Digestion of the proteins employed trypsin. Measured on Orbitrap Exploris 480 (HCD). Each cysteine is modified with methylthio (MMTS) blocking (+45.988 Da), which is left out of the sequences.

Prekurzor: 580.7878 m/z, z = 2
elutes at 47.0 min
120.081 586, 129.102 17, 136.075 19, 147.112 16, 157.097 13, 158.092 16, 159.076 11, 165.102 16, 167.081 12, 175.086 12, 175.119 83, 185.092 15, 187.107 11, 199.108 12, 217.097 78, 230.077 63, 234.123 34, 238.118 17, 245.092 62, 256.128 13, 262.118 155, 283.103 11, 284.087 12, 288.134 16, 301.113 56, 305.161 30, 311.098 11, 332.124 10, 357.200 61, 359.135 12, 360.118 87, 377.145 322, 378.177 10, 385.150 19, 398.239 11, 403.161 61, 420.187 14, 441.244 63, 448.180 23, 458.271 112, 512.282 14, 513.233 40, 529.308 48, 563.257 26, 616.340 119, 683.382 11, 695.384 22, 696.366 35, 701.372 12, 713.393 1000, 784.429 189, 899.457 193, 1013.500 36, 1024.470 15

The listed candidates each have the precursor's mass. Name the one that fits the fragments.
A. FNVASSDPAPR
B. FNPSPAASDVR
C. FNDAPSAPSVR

C, FNDAPSAPSVR.

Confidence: secure
Fragment annotation:
m/z 120.081: F immonium
m/z 157.097: internal PS-CO
m/z 158.092: y1-NH3+
m/z 159.076: internal SA
m/z 167.081: internal PS-H2O
m/z 175.119: y1+
m/z 185.092: internal PS
m/z 187.107: internal SV
m/z 230.077: internal ND
m/z 234.123: a2+
m/z 238.118: internal APS-H2O
m/z 245.092: b2-NH3+
m/z 256.128: internal APS
m/z 262.118: b2+
m/z 301.113: internal NDA
m/z 357.200: y7++
m/z 359.135: b3-H2O+
m/z 360.118: b3-NH3+
m/z 377.145: b3+
m/z 420.187: a4+
m/z 441.244: y4-NH3+
m/z 448.180: b4+
m/z 458.271: y4+
m/z 512.282: y5-NH3+
m/z 529.308: y5+
m/z 616.340: y6+
m/z 695.384: y7-H2O+
m/z 696.366: y7-NH3+
m/z 713.393: y7+
m/z 784.429: y8+
m/z 899.457: y9+
m/z 1013.500: y10+